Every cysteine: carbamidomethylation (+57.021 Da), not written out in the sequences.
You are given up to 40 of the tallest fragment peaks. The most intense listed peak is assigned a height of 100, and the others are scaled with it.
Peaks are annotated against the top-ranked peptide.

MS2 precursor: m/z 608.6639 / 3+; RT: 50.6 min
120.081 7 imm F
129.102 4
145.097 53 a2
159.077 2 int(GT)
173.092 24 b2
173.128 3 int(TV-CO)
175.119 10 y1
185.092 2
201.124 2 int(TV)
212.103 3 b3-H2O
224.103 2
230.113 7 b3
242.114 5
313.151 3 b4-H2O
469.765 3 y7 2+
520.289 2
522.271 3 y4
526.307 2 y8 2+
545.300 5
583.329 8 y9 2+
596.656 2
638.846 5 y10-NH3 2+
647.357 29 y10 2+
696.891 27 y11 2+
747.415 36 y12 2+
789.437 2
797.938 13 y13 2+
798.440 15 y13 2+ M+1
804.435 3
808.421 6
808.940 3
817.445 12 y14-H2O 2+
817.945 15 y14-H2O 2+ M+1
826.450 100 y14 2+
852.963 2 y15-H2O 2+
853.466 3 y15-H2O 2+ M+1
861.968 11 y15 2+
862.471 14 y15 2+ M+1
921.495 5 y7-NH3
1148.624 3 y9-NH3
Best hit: TAGTTVQNILFRFAER
Confidence in the match: 99%
Modified residues: none; Molecular formula: C81H130N24O24; Calculated monoisotopic mass: 1822.9690 Da; Precursor mass error: +0.5 ppm; Share of listed intensity explained: 92%; Order taken from the database: L10-R12, F13-E15

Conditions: Sample conditions: run type: standard. The technique used to fragment the peptides was HCD. Sample: chemically synthesised peptides.